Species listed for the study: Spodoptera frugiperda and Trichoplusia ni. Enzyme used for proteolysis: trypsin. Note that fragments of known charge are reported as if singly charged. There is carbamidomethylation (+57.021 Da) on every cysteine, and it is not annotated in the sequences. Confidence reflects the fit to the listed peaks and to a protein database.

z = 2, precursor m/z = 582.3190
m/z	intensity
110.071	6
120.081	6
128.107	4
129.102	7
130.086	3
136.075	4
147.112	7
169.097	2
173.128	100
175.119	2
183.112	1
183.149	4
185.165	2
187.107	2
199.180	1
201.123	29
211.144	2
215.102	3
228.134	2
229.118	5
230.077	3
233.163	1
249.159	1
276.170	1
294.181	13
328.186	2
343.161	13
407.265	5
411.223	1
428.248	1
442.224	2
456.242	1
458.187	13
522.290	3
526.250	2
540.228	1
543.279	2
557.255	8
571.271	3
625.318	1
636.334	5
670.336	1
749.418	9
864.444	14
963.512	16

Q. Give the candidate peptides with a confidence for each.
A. SIVDLNDIFK
Probability correct: 0.99

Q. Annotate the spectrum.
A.
a2: 173.128
b2: 201.123
y8: 963.512
y7: 864.444
int(DLN): 343.161
y2: 294.181
int(DLND): 458.187
y6: 749.418
y1: 147.112
y1-H2O: 129.102
F immonium: 120.081
int(DL): 229.118
y5: 636.334
y3: 407.265
y4: 522.290
y1-NH3: 130.086
int(VD): 215.102
int(ND): 230.077
int(IVD): 328.186
int(VD-CO): 187.107
int(LN): 228.134
b6-NH3: 625.318
y2-H2O: 276.170
b2-H2O: 183.112
int(LNDI): 456.242

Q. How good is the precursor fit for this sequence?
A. Calculation gives m/z 582.3190, hence an error of 0.0 ppm.